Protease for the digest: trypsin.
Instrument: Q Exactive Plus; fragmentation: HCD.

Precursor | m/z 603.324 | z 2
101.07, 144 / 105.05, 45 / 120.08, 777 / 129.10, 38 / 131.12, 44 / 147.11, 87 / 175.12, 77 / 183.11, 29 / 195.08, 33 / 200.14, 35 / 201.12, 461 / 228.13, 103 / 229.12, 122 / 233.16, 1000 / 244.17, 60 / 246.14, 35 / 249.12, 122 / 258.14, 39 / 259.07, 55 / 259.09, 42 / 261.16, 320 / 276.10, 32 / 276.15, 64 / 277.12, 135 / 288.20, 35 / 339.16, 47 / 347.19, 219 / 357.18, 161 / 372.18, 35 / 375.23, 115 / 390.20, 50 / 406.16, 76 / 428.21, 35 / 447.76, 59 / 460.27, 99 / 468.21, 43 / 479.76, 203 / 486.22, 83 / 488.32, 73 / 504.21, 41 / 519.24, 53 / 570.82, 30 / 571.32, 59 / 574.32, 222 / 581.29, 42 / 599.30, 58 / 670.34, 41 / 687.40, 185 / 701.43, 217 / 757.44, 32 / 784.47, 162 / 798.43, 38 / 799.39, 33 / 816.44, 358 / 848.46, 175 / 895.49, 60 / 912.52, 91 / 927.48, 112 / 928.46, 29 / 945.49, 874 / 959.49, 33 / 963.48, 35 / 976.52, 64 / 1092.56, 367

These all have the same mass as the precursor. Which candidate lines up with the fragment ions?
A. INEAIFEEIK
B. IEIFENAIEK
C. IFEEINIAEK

(C)

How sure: 99%
Peak labels: y1 (147.11) | y2 (276.15) | y3 (347.19) | y4 (460.27) | y5 (574.32) | y6 (687.40) | y7 (816.44) | y8 (945.49) | y9 (1092.56) | b2 (261.16) | b3 (390.20) | b4 (519.24) | y1-18 (129.10) | y2-18 (258.14) | y7-18 (798.43) | y8-18 (927.48) | y8-17 (928.46) | a2 (233.16) | internal-IN-28 (200.14) | internal-IN (228.13) | internal-FE-28 (249.12) | internal-EE (259.09) | internal-FE (277.12) | internal-EIN-18 (339.16) | internal-EIN (357.18) | internal-EEI (372.18) | internal-FEE (406.16) | internal-NIAE (428.21) | internal-EEIN (486.22) | imm(F) (120.08)